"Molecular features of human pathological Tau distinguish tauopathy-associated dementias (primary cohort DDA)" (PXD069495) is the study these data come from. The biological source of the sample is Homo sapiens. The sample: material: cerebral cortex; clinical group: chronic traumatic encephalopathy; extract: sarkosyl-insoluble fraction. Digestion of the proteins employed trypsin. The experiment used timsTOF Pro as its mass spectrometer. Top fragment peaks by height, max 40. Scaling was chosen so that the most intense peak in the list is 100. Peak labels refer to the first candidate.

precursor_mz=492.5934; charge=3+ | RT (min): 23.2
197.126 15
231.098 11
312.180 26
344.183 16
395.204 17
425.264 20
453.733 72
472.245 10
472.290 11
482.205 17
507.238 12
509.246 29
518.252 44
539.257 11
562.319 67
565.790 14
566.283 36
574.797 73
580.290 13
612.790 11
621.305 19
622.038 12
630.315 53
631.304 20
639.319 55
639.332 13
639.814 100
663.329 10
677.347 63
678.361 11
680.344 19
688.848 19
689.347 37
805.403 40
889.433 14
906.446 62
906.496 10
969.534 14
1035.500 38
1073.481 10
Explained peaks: 231.098 internal-ET, 312.180 y2, 344.183 internal-LET, 425.264 y3, 453.733 y7 2+, 509.246 y8-H2O 2+, 518.252 y8 2+, 562.319 y4, 565.790 y9-H2O 2+, 566.283 y9-NH3 2+, 574.797 y9 2+, 630.315 y10-H2O 2+, 639.319 y10 2+, 677.347 y5, 680.344 y11-NH3 2+, 688.848 y11 2+, 805.403 y6, 889.433 y7-NH3, 906.446 y7, 1035.500 y8
Putative IDs:
* VVELETQDHIHR | 99%
Mods: none
Molecular formula: C63H102N20O21
Monoisotopic mass: 1474.7528 Da
Precursor mass error: +3.7 ppm
Bonds covered: 10 of 11
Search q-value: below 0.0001
Organism: Homo sapiens